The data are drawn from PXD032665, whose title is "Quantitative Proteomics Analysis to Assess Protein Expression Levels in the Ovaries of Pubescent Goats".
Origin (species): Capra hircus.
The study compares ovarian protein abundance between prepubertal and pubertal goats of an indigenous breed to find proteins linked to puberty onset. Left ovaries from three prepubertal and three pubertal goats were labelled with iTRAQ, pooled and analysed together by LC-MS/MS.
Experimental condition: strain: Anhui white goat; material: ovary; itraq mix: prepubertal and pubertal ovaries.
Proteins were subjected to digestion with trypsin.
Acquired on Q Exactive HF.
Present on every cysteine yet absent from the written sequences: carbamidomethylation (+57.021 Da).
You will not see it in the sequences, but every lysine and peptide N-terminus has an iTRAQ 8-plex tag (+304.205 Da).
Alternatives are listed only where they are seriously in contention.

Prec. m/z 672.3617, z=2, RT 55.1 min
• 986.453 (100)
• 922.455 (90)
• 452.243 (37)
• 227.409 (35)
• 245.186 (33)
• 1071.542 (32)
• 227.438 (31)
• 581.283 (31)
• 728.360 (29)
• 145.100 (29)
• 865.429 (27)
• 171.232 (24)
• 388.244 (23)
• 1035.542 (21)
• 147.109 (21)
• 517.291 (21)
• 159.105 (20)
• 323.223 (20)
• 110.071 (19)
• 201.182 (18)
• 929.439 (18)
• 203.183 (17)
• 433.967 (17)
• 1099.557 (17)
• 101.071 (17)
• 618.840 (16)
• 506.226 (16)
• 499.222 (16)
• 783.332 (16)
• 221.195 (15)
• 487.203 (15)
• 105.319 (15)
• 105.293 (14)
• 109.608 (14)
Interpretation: M[Oxidation]EFSGGGLLL
P(correct): 99%
Also possible: none found
Explained intensity: 48%
Bond coverage: 6 of 9
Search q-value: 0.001
Protein match: ER membrane protein complex subunit 4 (EMC4, A0A8C2QVA3)
Protein positions: 186-195
Order taken from the database: S4-G6
Interpreted peaks:
* 245.186 = y2
* 452.243 = b1
* 581.283 = b2
* 728.360 = b3
* 929.439 = b6
* 986.453 = b7
* 1099.557 = b8
* 517.291 = b2-CH4SO
* 922.455 = b7-CH4SO
* 1035.542 = b8-CH4SO
* 1071.542 = a8